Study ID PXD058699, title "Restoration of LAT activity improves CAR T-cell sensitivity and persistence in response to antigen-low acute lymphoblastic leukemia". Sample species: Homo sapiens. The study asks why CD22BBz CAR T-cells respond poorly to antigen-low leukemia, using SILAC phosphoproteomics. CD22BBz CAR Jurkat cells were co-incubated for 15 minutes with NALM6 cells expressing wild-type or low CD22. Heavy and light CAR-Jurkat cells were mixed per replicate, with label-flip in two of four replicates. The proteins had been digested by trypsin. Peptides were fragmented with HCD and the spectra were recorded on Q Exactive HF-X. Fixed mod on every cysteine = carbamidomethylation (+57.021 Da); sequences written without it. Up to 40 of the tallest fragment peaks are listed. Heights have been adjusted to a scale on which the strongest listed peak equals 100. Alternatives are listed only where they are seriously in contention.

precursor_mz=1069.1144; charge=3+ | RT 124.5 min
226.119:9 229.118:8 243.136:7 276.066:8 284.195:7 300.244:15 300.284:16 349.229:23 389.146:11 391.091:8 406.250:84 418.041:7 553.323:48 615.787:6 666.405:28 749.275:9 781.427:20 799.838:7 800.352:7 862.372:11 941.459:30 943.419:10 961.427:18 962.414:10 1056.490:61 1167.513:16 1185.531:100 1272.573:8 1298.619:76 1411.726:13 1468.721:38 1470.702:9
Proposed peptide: ASSDLCDLVS[+79.9663]NQS[+79.9663]AEGLLEDCDLFGPAR[+6.0201], strong
Elemental formula: C119[13C]6H201N35O55P2S2 | Calculated monoisotopic mass: 3204.3125 Da | Precursor error: +2.8 ppm | Matched intensity: 88% | Cleavages seen: 13 of 27 | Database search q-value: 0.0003 | Protein match: Zinc finger MYM-type protein 3 (ZMYM3, Q14202) | Protein positions: 948-975 | Stretches of unproven order: A1-D7, S10-E15, G16-L17, P26-R28
Annotated peaks: 349.229 is y3; 406.250 is y4; 553.323 is y5; 666.405 is y6; 781.427 is y7; 941.459 is y8; 1056.490 is y9; 1185.531 is y10; 1298.619 is y11; 1468.721 is y13; 749.275 is b7; 862.372 is b8; 961.427 is b9; 1167.513 is y10-H2O; 943.419 is b9-H2O; 1272.573 is b12-H3PO4; 226.119 is internal GPA; 229.118 is internal DL; 243.136 is internal LE; 276.066 is internal CD; 284.195 is internal GLL; 389.146 is internal DLC; 391.091 is internal DCD